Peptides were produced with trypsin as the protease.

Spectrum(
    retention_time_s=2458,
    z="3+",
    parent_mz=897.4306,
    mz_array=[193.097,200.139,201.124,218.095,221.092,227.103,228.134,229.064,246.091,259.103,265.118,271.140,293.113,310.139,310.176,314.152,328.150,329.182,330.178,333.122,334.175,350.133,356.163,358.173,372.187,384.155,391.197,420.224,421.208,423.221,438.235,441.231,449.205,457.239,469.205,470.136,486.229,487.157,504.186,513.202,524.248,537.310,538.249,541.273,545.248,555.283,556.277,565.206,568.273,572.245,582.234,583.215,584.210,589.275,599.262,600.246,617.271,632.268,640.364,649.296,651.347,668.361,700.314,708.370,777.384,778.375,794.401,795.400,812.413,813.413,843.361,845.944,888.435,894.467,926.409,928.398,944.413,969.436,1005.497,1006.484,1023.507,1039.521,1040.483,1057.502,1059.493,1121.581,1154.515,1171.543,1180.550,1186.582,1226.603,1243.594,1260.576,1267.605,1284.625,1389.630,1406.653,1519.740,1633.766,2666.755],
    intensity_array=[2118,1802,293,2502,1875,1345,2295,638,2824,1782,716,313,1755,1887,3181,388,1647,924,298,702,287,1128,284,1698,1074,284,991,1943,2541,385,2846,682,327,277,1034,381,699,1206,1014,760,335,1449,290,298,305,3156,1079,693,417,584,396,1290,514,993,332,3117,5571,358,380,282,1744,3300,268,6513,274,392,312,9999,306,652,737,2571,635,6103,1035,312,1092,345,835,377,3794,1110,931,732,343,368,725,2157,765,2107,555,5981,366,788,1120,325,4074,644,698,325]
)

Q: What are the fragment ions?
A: y2 +YK 310.18; y3 +Q 438.24; y5 +NV 651.35; y6 +G 708.37; y7 +S 795.40; y8 +V 894.47; y9 +E 1023.51; y10 +Y 1186.58; y11 +G 1243.59; y12 +Y 1406.65; y13 +I 1519.74; b2 +NM 246.09; b3 +S 333.12; b5 +GN 504.19; b6 +L 617.27; b8 +PE 843.36; b9 +T 944.41; b10 +I 1057.50; b11 +N 1171.54; b12 +I 1284.63; y3-H2O 420.22; y3-NH3 421.21; y7-H2O 777.38; y7-NH3 778.38; y9-H2O 1005.50; y9-NH3 1006.48; y12-NH3 1389.63; b2-NH3 229.06; b5-NH3 487.16; b6-H2O 599.26; b6-NH3 600.25; b9-H2O 926.41; b11-NH3 1154.52; b12-NH3 1267.61; a2 218.10; a6 589.28; int YG-CO 193.10; int NL-CO 200.14; int YG 221.09; int PE 227.10; int NL 228.13; int SGN 259.10; int YE-CO 265.12; int GNV 271.14; int YE 293.11; int PET-H2O 310.14; int PET 328.15; int TIN 329.18; int IYG 334.18; int GYE 350.13; int VSGN 358.17; int SGNL 372.19; int YGY 384.16; int NIY 391.20; int LPET 441.23; int GYEV 449.21; int YGYE 513.20; int PETIN 555.28; int PETINI 668.36; int PETIN 13C 556.28

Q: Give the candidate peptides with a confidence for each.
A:
1. NMSGNLPETINIYGYEVSGNVQYK | 0.99

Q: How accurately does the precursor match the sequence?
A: Computed m/z 897.4304, giving +0.2 ppm error.